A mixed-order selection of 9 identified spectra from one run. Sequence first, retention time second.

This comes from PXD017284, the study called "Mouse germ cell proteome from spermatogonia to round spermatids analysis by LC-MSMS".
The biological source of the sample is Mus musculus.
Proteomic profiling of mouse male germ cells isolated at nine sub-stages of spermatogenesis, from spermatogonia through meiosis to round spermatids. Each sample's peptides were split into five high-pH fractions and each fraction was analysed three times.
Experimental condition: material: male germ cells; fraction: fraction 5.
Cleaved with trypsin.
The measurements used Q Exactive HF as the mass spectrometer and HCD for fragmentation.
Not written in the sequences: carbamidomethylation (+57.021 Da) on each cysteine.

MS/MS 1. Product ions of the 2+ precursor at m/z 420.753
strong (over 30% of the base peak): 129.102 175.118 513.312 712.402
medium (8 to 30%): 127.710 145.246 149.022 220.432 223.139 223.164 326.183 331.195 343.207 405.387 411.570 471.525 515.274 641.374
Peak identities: 175.118 (y1), 343.207 (y3), 513.312 (y5), 641.374 (y6), 712.402 (y7), 326.183 (y3-17)
Candidate sequences:
1. KAQGIPAR (99%)
Elution time: 13.8 minutes

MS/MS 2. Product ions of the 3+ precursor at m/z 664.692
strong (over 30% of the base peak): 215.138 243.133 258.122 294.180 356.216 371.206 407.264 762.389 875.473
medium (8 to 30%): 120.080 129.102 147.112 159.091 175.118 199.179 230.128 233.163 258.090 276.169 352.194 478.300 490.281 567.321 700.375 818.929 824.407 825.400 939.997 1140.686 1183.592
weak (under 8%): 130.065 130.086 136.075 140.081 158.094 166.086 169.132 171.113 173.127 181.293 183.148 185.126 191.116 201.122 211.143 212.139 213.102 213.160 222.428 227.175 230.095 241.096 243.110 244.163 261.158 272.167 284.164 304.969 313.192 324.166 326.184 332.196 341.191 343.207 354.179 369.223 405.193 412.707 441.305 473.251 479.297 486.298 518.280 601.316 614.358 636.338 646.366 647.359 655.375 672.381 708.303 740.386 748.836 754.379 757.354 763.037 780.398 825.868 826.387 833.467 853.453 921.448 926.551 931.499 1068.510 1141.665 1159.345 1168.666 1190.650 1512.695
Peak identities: 175.118 (y1), 272.167 (y2), 369.223 (y3), 567.321 (y5), 284.164 (y5^2+), 824.407 (y7), 412.707 (y7^2+), 1183.592 (y10), 762.389 (y13^2+), 818.929 (y14^2+), 875.473 (y15^2+), 939.997 (y16^2+), 243.133 (b2), 356.216 (b3), 1168.666 (b10), 158.094 (y1-17), 352.194 (y3-17), 215.138 (a2), 341.191 (internal PSR), 700.375 (internal PSRPYV), 136.075 (Imm-Y)
Candidate sequences:
1. IELLPSRPYVPCPTPPR (99%)
Elution time: 62.6 minutes

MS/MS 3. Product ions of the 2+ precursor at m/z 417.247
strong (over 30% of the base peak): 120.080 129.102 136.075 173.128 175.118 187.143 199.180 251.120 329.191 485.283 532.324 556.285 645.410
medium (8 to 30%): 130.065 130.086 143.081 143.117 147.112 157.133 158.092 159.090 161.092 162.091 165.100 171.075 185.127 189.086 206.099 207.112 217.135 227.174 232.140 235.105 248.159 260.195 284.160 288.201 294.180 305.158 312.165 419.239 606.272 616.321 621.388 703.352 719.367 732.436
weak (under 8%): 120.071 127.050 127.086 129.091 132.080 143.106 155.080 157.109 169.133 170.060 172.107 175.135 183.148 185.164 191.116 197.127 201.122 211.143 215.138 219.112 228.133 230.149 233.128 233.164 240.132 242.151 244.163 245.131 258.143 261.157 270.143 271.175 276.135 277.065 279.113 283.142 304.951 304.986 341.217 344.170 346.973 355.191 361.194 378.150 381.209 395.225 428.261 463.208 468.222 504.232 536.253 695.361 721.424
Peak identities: 175.118 (y1), 288.201 (y2), 419.239 (y3), 532.324 (y4), 645.410 (y5), 732.436 (y6), 189.086 (b2), 157.109 (y1-18), 158.092 (y1-17), 271.175 (y2-17), 171.075 (b2-18), 284.160 (b3-18), 161.092 (a2)
Candidate sequences:
1. TSLLMLR (99%)
Elution time: 56.9 minutes

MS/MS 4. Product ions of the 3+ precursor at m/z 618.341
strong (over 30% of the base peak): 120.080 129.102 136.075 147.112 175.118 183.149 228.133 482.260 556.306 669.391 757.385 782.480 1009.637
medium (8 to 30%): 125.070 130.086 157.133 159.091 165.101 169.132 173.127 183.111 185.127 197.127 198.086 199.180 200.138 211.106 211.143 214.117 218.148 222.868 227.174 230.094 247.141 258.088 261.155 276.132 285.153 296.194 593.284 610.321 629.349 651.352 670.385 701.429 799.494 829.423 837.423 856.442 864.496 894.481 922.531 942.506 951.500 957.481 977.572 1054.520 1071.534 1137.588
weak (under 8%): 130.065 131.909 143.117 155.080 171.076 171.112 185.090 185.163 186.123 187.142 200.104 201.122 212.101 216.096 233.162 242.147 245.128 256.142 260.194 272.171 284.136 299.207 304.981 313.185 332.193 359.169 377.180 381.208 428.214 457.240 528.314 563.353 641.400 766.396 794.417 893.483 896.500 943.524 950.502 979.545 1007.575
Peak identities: 147.112 (y1), 218.148 (y2), 381.208 (y3), 482.260 (y4), 610.321 (y5), 757.385 (y6), 856.442 (y7), 957.481 (y8), 1071.534 (y9), 200.138 (b2), 457.240 (b4), 556.306 (b5), 669.391 (b6), 782.480 (b7), 896.500 (b8), 129.102 (y1-18), 130.086 (y1-17), 201.122 (y2-17), 593.284 (y5-17), 1054.520 (y9-17), 183.111 (b2-17), 979.545 (b9-18), 528.314 (a5), 359.169 (internal FQT-18), 377.180 (internal FQT), 428.214 (internal AQEV), 120.080 (Imm-F), 136.075 (Imm-Y)
Candidate sequences:
1. KAQEVLINTVFQTYAK (99%)
Elution time: 72.2 minutes

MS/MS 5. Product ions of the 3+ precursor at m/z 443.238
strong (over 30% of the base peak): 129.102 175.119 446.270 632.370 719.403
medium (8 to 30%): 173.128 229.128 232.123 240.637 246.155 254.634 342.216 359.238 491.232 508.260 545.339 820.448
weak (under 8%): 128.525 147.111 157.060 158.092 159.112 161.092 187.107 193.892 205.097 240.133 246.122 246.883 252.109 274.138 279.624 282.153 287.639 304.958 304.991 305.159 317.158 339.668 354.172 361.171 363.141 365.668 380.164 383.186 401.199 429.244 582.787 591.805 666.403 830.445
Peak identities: 175.119 (y1), 246.155 (y2), 359.238 (y3), 446.270 (y4), 545.339 (y5), 632.370 (y6), 719.403 (y7), 820.448 (y8), 508.260 (b4), 254.634 (b4^2+), 305.159 (b5^2+), 158.092 (y1-17), 229.128 (y2-17), 342.216 (y3-17), 429.244 (y4-17), 240.133 (b2-17), 354.172 (b3-17), 491.232 (b4-17), 246.122 (b4-17^2+), 339.668 (b6-18^2+), 383.186 (b7-18^2+), 159.112 (internal SV-28), 187.107 (internal SV), 252.109 (internal NH), 274.138 (internal SSV), 361.171 (internal SSVS), 380.164 (internal QNH)
Candidate sequences:
1. KQNHTSSVSIAR (99%)
Elution time: 14.1 minutes

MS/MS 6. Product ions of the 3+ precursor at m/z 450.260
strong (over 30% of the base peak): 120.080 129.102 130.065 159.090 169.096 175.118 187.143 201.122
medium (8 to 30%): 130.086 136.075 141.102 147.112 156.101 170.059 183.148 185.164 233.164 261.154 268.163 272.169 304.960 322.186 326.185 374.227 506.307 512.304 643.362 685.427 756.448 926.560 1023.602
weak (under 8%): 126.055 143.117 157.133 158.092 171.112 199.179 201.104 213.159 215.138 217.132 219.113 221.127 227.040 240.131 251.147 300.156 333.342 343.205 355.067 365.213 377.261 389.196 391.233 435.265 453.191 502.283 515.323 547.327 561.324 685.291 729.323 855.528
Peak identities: 175.118 (y1), 435.265 (y3), 506.307 (y4), 643.362 (y5), 322.186 (y5^2+), 756.448 (y6), 855.528 (y7), 926.560 (y8), 1023.602 (y9), 512.304 (y9^2+), 158.092 (y1-17), 201.122 (a2), 268.163 (internal PAV), 120.080 (Imm-F)
Candidate sequences:
1. DIPPAVLHAFLR (99%)
Elution time: 77.5 minutes

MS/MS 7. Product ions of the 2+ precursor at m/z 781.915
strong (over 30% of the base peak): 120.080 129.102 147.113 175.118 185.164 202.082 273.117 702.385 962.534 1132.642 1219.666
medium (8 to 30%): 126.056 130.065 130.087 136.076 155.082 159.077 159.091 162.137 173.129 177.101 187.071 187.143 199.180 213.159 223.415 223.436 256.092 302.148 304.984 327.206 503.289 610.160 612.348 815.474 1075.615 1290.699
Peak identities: 175.118 (y1), 503.289 (y4), 702.385 (y6), 815.474 (y7), 962.534 (y8), 1075.615 (y9), 1132.642 (y10), 1219.666 (y11), 1290.699 (y12), 202.082 (b2), 273.117 (b3), 256.092 (b3-17), 159.077 (internal SA), 120.080 (Imm-F)
Candidate sequences:
1. NSAASGLFIQAIQSR (99%)
Elution time: 70.5 minutes

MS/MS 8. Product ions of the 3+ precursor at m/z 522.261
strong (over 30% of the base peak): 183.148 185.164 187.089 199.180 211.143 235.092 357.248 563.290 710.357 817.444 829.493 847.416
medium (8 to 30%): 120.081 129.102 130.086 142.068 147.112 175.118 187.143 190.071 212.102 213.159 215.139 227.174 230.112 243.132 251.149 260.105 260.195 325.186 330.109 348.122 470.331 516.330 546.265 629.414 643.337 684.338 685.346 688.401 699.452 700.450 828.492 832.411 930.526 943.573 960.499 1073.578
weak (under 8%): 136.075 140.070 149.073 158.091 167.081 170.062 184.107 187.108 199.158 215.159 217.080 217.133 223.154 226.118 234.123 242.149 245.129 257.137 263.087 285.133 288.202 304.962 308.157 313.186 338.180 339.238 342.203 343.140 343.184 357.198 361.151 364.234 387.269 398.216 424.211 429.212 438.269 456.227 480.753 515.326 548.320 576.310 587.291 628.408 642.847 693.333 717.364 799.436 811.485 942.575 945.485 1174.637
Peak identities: 175.118 (y1), 338.180 (y2), 563.290 (y4), 710.357 (y5), 847.416 (y6), 424.211 (y6^2+), 960.499 (y7), 480.753 (y7^2+), 1073.578 (y8), 1174.637 (y9), 717.364 (y11^2+), 263.087 (b2), 158.091 (y1-17), 546.265 (y4-17), 693.333 (y5-17), 642.847 (y10-18^2+), 643.337 (y10-17^2+), 235.092 (a2), 343.140 (internal MQT-18), 361.151 (internal MQT), 364.234 (internal ILH), 398.216 (internal LHF), 120.081 (Imm-F), 136.075 (Imm-Y)
Candidate sequences:
1. MMQTILHFPQYR (99%)
Apparently also in the isolation window: VLEALQVLR, charge 2, m/z 520.82; its peaks: 213.159 (b2), 288.202 (y2), 342.203 (b3), 387.269 (y3), 515.326 (y4), 628.408 (y5), 828.492 (y7)
Elution time: 67.2 minutes

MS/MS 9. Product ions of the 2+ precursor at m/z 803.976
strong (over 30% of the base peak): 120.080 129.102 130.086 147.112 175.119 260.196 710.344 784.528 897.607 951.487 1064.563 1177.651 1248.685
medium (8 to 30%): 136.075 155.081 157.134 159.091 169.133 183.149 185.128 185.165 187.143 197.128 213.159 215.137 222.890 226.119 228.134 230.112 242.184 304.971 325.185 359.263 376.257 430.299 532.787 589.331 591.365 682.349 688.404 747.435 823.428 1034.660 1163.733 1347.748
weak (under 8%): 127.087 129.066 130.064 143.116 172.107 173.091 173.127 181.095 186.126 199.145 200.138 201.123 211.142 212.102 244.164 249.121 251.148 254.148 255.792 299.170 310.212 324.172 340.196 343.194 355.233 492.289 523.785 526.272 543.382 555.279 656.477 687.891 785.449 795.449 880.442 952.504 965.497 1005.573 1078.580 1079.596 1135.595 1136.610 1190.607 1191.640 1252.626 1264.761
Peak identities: 147.112 (y1), 260.196 (y2), 359.263 (y3), 430.299 (y4), 543.382 (y5), 656.477 (y6), 784.528 (y8), 897.607 (y9), 1034.660 (y10), 1264.761 (y12), 747.435 (y14^2+), 215.137 (b2), 343.194 (b3), 710.344 (b6), 823.428 (b7), 880.442 (b8), 951.487 (b9), 1064.563 (b10), 532.787 (b10^2+), 1177.651 (b11), 589.331 (b11^2+), 1248.685 (b12), 1347.748 (b13), 129.102 (y1-18), 130.086 (y1-17), 242.184 (y2-18), 687.891 (y13-18^2+), 688.404 (y13-17^2+), 197.128 (b2-18), 325.185 (b3-18), 555.279 (b5-18), 523.785 (b10-18^2+), 187.143 (a2), 682.349 (a6), 795.449 (parent-17^2+), 129.066 (internal GA), 157.134 (internal AL-28), 185.128 (internal AL), 185.165 (internal VL-28), 212.102 (internal TQ-18), 213.159 (internal VL), 230.112 (internal TQ), 251.148 (internal HL), 355.233 (internal LGAL)
Candidate sequences:
1. LTQTEHLGALLAVLK (99%)
Elution time: 77.0 minutes